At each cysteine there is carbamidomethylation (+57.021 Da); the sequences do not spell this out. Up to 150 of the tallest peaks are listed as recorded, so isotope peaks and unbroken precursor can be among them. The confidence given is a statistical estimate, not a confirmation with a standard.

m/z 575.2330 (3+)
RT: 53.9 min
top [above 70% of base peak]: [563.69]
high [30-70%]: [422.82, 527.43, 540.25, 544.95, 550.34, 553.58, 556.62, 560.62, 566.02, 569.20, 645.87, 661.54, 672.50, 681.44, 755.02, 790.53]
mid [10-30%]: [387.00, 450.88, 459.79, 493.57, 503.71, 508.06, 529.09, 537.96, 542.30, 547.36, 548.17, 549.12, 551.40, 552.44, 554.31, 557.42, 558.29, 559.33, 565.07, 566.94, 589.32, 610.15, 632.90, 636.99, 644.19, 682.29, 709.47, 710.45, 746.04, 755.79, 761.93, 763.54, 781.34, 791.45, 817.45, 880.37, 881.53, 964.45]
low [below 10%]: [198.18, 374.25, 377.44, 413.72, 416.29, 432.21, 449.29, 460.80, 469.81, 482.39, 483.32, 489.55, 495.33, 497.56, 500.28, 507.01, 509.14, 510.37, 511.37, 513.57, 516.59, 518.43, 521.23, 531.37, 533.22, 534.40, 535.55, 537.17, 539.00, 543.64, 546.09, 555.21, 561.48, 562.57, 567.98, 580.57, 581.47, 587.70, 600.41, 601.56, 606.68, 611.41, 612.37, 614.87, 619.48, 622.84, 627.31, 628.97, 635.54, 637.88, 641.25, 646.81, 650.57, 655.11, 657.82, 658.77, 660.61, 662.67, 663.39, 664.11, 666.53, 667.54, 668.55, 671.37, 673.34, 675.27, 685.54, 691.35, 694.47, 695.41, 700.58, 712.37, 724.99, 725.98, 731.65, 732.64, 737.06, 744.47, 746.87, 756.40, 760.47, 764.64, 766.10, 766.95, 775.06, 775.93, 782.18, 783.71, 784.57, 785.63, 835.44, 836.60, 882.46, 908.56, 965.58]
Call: GSAFAIGSDGLCCQSR and a calcium ion in place of two protons (+37.947 Da), position not fixed by the fragments
Confidence in the match: highly likely, 90%
Protein match: ATP-dependent RNA helicase DDX1 (Ddx1, Q641Y8); Position in protein: 99-114; Organism: Rattus norvegicus; Observed mass: 1722.677 Da
Peak assignments:
| m/z | ion |
|---|---|
| 550.34 | y4 |
| 880.37 | y7 +GLC |
| 560.62 | y9^2 +SD[+37.9469] |
| 589.32 | y10^2 +G |
| 645.87 | y11^2 +I |
| 681.44 | y12^2 +A |
| 755.02 | y13^2 +F |
| 790.53 | y14^2 +A |
| 547.36 | b6 |
| 691.35 | b8 +GS |
| 422.82 | b9^2 +D[+37.9469] |
| 569.20 | p-18^3 |
| 881.53 | y7 iso1 |

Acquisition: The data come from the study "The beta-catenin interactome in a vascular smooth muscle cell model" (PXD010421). Taxon: Rattus norvegicus. Sample details: strain: A10 (ATCC CRL-1476); material: aortic vascular smooth muscle cells; medium: high glucose DMEM with 10% fetal bovine serum; treatment: anti-beta-catenin antibody pull-down; extract: immunoprecipitate eluate. Proteins were subjected to digestion with trypsin. MS/MS on LTQ Orbitrap Elite, fragmentation by CID. Expect fragment mass errors of up to 0.5 m/z.